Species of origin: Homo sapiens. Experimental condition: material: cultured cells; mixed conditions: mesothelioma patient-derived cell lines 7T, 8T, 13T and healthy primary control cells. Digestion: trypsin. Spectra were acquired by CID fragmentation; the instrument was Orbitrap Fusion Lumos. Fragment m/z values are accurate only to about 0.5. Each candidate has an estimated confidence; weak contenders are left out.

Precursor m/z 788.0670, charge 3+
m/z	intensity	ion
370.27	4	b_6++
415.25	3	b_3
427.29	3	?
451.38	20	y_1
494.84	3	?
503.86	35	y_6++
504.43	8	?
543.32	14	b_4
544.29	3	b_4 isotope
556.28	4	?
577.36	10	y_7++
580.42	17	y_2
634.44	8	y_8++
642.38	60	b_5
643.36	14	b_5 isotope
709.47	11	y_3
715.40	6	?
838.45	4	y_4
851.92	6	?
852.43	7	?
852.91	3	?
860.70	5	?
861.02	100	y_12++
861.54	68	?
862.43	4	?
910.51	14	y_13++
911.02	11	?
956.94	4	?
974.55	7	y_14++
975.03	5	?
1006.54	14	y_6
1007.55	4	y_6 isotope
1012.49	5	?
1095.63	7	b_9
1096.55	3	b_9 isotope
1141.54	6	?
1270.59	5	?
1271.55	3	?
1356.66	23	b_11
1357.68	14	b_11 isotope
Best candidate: (+42.01)-MLQQVPENINFPAEEEK(+304.21)
Confidence in the match: almost certain, 99%
Close rivals: n/a
Modifications: acetylation on the N-terminus and a TMTpro tag on K17 | Monoisotopic mass: 2361.1847 Da | Mass error: -2.3 ppm | Protein: Isoleucine--tRNA ligase, cytoplasmic (IARS1, P41252) | Protein positions: 1-17 | Observed mass: 2361.179 Da